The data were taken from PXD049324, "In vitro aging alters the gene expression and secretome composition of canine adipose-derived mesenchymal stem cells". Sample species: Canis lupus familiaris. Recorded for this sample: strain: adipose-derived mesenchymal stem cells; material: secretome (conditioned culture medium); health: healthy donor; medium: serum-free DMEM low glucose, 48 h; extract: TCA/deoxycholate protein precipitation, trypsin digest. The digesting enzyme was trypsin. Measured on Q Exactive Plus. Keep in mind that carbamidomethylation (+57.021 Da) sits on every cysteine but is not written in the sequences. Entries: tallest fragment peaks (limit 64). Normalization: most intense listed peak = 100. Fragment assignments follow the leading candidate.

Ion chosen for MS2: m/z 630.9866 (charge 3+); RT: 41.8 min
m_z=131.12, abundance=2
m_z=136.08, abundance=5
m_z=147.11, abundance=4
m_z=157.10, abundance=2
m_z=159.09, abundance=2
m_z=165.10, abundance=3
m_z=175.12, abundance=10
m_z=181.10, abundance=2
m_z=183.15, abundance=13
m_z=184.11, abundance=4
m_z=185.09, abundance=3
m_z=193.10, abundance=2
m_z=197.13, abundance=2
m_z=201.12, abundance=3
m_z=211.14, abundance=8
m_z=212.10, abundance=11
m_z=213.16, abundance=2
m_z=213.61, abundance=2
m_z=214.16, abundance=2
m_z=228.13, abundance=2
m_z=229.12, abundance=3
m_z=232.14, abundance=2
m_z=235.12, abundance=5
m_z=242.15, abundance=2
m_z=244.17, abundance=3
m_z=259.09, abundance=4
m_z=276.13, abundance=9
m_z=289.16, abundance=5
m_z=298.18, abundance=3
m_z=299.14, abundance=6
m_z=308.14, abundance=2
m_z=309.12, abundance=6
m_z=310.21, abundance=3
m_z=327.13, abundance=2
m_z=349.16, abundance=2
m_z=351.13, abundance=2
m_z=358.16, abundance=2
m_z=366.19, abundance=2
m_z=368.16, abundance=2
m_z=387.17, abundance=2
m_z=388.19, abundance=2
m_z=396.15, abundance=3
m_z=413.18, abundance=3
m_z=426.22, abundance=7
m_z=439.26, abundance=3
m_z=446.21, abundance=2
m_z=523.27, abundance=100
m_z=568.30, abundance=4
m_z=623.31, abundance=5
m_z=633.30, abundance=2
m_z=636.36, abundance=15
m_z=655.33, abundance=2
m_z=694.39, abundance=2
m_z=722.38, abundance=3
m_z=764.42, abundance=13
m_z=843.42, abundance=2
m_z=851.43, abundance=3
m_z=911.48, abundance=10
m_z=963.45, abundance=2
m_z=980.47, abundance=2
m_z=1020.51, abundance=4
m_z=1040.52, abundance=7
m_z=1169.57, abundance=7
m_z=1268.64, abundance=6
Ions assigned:
- 157.10: int SP-CO
- 175.12: y1
- 183.15: int PI-CO
- 184.11: a2
- 185.09: int SP
- 201.12: int VE-CO
- 211.14: int PI
- 212.10: b2
- 213.16: int IV
- 213.61: y3++
- 214.16: int QI-CO
- 229.12: int VE
- 235.12: int PH
- 242.15: int QI
- 259.09: int EE
- 276.13: int FQ
- 289.16: y2
- 298.18: int SPI
- 299.14: int PNS
- 308.14: b3-H2O
- 309.12: b3-NH3
- 310.21: int PIV
- 349.16: int PHN
- 358.16: int VEE
- 396.15: b4-NH3
- 413.18: b4
- 426.22: y3
- 439.26: int PIVE
- 523.27: y4
- 568.30: int PIVEE
- 623.31: b6
- 636.36: y5
- 694.39: a7
- 722.38: b7
- 764.42: y6
- 851.43: b8
- 911.48: y7
- 963.45: b9-NH3
- 980.47: b9
- 1040.52: y8
- 1169.57: y9
- 1268.64: y10
Shortlist:
  NPNSPIVEEFQIPHNR | 0.99
Modifications: none
Monoisotopic mass: 1889.9384 Da
Precursor mass error: -0.2 ppm
Share of listed intensity explained: 85%
Bonds covered: 12 of 15
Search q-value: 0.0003
Measured neutral mass: 1889.938 Da